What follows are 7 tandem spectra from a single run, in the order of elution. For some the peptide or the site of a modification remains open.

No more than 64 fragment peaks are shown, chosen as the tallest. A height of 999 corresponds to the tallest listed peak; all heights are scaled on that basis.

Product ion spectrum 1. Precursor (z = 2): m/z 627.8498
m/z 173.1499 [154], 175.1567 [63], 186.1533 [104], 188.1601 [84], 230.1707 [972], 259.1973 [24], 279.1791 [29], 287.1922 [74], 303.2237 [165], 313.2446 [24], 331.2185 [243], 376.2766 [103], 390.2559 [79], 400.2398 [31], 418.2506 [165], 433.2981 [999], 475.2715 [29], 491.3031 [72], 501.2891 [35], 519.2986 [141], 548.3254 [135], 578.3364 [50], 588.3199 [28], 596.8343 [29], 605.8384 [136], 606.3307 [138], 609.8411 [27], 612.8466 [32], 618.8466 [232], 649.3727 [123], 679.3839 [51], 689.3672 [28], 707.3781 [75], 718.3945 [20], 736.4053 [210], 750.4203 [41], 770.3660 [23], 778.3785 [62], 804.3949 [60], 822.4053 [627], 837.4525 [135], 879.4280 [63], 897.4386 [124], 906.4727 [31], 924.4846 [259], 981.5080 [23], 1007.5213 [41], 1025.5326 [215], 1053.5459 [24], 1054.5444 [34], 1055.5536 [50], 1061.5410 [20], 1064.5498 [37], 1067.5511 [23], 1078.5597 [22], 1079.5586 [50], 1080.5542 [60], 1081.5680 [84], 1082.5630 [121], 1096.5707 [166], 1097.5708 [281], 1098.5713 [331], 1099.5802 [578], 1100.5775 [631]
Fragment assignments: {"376.2766": "y1 +K(tmt)", "433.2981": "y2 +G", "548.3254": "y3 +D", "649.3727": "y4 +T", "736.4053": "y5 +S", "837.4525": "y6 +T", "924.4846": "y7 +S", "331.2185": "b1 +(tmt)-T", "418.2506": "b2 +S", "519.2986": "b3 +T", "606.3307": "b4 +S", "707.3781": "b5 +T", "822.4053": "b6 +D", "879.4280": "b7 +G", "718.3945": "y5-18", "906.4727": "y7-18", "400.2398": "b2-18", "501.2891": "b3-18", "588.3199": "b4-18", "689.3672": "b5-18", "804.3949": "b6-18", "303.2237": "a1", "390.2559": "a2", "491.3031": "a3", "578.3364": "a4", "679.3839": "a5", "618.8466": "precursor-18^2", "230.1707": "cleaved tag"}
Best match: (tmt)-TSTSTDGK(tmt)
Posterior probability: 0.99
Theoretical neutral mass: 1253.6869 Da
From protein: Histone H2B.1 (HTB1, P02293)
Position in protein: 24-31
Neutral mass: 1253.685 Da

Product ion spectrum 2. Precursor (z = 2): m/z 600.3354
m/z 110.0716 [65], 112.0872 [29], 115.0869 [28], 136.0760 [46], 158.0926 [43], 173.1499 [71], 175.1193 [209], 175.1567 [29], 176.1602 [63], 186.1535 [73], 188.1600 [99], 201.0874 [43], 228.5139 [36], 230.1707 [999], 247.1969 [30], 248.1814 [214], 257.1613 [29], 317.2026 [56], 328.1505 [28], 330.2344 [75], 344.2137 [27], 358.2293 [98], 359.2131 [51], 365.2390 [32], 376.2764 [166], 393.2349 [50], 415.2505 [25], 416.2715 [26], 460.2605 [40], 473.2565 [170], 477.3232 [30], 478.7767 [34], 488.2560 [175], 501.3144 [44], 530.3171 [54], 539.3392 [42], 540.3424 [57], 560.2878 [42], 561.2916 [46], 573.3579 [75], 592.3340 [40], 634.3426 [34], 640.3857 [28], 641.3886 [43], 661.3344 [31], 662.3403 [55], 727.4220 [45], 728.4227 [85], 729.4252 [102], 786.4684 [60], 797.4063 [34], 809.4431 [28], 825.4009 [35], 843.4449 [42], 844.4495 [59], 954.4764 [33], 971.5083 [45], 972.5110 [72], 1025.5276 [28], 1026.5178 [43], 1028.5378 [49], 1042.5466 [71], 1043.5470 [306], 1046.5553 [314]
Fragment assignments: {"376.2764": "y1 +K(tmt)", "539.3392": "y2 +Y", "640.3857": "y3 +T", "358.2293": "b2 +(tmt)-GA", "560.2878": "b4 +SD", "661.3344": "b5 +T", "330.2344": "a2", "136.0760": "immonium Y", "230.1707": "cleaved tag"}
Best match: (tmt)-GASDTYK(tmt)
Posterior probability: 0.65
Competing matches: (tmt)-GADSTYK(tmt), 0.25
Neutral mass: 1198.656 Da

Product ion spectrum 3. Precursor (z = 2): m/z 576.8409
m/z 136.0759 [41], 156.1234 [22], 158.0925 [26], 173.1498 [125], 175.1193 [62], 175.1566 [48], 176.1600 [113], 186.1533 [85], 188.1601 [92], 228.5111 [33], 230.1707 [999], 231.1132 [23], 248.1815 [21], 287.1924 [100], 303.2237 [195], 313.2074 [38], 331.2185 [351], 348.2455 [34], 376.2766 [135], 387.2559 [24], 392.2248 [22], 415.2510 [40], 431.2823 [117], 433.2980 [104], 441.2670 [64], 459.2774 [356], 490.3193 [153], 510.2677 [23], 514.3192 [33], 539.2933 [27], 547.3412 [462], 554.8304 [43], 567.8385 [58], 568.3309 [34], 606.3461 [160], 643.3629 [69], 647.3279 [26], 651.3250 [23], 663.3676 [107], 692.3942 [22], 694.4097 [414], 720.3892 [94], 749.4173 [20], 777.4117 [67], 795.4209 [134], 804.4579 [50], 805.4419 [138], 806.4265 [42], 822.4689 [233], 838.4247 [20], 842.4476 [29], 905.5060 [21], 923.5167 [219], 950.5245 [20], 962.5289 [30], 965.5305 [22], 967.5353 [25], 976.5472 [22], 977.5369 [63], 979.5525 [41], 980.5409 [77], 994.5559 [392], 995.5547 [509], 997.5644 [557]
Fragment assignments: {"376.2766": "y1 +K(tmt)", "433.2980": "y2 +G", "490.3193": "y3 +G", "547.3412": "y4 +G", "694.4097": "y5 +F", "822.4689": "y6 +Q", "331.2185": "b1 +(tmt)-T", "459.2774": "b2 +Q", "606.3461": "b3 +F", "663.3676": "b4 +G", "720.3892": "b5 +G", "777.4117": "b6 +G", "805.4419": "y6-17", "441.2670": "b2-18", "303.2237": "a1", "431.2823": "a2", "692.3942": "a5", "749.4173": "a6", "567.8385": "precursor-18^2", "568.3309": "precursor-17^2", "230.1707": "cleaved tag"}
Best match: (tmt)-TQFGGGK(tmt)
Posterior probability: 0.99
Theoretical neutral mass: 1151.6705 Da
From protein: Small ribosomal subunit protein eS24A (RPS24A, P0CX31)
Position in protein: 62-68
Neutral mass: 1151.667 Da

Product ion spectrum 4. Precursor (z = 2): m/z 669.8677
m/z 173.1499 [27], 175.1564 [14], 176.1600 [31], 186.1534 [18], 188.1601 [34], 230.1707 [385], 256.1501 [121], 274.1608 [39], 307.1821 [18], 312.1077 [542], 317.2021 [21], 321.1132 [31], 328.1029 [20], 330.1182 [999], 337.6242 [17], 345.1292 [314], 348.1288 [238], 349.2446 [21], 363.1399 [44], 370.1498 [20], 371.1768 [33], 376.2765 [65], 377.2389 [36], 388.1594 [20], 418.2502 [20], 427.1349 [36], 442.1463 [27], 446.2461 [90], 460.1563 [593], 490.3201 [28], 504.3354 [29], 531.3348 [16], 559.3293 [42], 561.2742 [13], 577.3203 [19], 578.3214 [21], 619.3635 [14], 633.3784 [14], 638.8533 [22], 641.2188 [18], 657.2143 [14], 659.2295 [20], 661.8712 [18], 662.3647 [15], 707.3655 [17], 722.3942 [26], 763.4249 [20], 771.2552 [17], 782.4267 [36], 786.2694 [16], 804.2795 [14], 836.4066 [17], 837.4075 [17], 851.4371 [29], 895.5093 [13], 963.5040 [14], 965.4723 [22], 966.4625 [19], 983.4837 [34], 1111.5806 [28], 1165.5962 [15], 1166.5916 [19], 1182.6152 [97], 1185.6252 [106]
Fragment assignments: {"376.2765": "y1 +K(tmt)", "504.3354": "y2 +Q", "633.3784": "y3 +E", "377.2389": "b1 +(tmt)-F", "577.3203": "b3 +AE", "349.2446": "a1", "230.1707": "cleaved tag"}
Best match: (tmt)-FAEEEQK(tmt)
Posterior probability: 0.90
Theoretical neutral mass: 1337.7233 Da
From protein: Tricalbin-1 (TCB1, Q12466)
Position in protein: 541-547
Neutral mass: 1337.721 Da

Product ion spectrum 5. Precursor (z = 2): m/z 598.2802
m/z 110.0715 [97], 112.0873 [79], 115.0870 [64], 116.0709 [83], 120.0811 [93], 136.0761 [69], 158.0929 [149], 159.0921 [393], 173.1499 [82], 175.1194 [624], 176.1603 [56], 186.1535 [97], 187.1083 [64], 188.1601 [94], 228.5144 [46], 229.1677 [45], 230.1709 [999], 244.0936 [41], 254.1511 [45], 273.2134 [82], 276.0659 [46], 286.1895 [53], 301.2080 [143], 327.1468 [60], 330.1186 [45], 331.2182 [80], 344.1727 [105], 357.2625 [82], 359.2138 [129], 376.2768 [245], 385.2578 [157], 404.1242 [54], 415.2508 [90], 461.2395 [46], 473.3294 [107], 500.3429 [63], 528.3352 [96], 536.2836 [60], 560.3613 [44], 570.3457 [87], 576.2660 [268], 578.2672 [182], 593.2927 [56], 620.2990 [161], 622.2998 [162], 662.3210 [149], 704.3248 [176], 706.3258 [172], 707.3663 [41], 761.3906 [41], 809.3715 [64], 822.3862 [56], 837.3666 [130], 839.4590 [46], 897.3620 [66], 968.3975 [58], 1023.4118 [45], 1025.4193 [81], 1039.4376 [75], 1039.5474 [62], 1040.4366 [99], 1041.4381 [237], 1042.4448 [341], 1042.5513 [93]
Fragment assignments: {"175.1194": "y1 +R", "620.2990": "y4 +QMW", "301.2080": "b1 +(tmt)-A", "461.2395": "b2 +C(cam)", "576.2660": "b3 +D", "704.3248": "b4 +Q", "158.0929": "y1-17", "344.1727": "y2-17", "273.2134": "a1", "404.1242": "int C(cam)DQ", "112.0873": "immonium R-17", "159.0921": "immonium W", "230.1709": "cleaved tag"}
Best match: (tmt)-AC(cam)DQMWR
Posterior probability: 0.90
Theoretical neutral mass: 1194.5477 Da
From protein: Inorganic phosphate transporter PHO84 (PHO84, P25297)
Position in protein: 244-250
Neutral mass: 1194.546 Da

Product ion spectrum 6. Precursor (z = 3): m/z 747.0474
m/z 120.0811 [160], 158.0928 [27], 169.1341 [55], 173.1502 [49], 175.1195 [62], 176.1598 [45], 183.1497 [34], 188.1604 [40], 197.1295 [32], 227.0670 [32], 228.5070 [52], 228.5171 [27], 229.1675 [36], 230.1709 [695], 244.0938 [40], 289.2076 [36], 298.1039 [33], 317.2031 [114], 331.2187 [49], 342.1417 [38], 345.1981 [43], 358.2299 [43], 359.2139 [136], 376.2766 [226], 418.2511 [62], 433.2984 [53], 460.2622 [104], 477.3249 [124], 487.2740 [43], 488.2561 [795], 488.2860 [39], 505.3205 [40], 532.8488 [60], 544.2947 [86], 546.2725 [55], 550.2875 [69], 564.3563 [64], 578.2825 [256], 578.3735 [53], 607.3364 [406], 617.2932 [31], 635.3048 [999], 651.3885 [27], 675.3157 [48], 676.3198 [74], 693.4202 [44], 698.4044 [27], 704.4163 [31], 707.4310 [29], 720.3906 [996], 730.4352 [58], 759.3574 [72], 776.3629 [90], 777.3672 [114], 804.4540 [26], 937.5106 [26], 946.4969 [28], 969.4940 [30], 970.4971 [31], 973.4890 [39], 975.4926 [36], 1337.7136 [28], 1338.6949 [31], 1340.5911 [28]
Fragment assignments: {"376.2766": "y1 +K(tmt)", "477.3249": "y2 +T", "578.3735": "y3 +T", "317.2031": "b1 +(tmt)-S", "546.2725": "b3 +ND", "675.3157": "b4 +E", "776.3629": "b5 +T", "289.2076": "a1", "120.0811": "immonium F", "230.1709": "cleaved tag"}
Best match: (tmt)-SNDETPVFGQDQNTTK(tmt)
Posterior probability: 0.90
Theoretical neutral mass: 2238.1170 Da
From protein: Protein transport protein YOS1 (YOS1, Q3E834)
Position in protein: 37-52
Neutral mass: 2238.120 Da

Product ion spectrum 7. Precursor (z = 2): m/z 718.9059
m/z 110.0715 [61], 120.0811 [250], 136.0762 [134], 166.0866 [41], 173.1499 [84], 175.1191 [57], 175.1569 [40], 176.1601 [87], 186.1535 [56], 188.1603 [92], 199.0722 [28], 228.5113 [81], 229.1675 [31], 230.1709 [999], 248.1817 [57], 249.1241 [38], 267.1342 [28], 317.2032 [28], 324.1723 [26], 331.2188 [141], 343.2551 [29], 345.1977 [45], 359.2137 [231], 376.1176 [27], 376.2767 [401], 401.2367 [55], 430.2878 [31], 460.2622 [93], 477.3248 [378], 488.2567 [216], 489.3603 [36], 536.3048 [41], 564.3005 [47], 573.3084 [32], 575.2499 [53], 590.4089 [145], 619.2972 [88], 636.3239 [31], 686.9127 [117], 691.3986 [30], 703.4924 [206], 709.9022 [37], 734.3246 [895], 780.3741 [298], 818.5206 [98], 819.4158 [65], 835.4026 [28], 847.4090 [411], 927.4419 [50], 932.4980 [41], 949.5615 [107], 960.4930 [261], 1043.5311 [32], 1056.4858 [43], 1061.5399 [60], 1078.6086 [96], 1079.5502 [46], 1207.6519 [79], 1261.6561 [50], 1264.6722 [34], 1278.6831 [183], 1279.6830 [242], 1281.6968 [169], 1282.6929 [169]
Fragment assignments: {"376.2767": "y1 +K(tmt)", "477.3248": "y2 +T", "590.4089": "y3 +I", "703.4924": "y4 +L", "818.5206": "y5 +D", "949.5615": "y6 +M", "1078.6086": "y7 +E", "359.2137": "b1 +(tmt)-E", "488.2567": "b2 +E", "619.2972": "b3 +M", "734.3246": "b4 +D", "847.4090": "b5 +L", "960.4930": "b6 +I", "1061.5399": "b7 +T", "1043.5311": "b7-18", "331.2188": "a1", "460.2622": "a2", "819.4158": "a5", "932.4980": "a6", "709.9022": "precursor-18^2", "376.1176": "int EMD", "230.1709": "cleaved tag"}
Best match: (tmt)-EEMDLITK(tmt)
Posterior probability: 0.99
Theoretical neutral mass: 1435.7998 Da
From protein: Obg-like ATPase 1 (OLA1, P38219)
Position in protein: 185-192
Neutral mass: 1435.797 Da

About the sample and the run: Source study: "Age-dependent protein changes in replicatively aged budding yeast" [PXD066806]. The sample analysed here came from Saccharomyces cerevisiae. Recorded for this sample: strain: BY4743 (diploid); material: isolated nuclei. The peptides come from proteins digested with trypsin. The mass spectrometer was Q Exactive.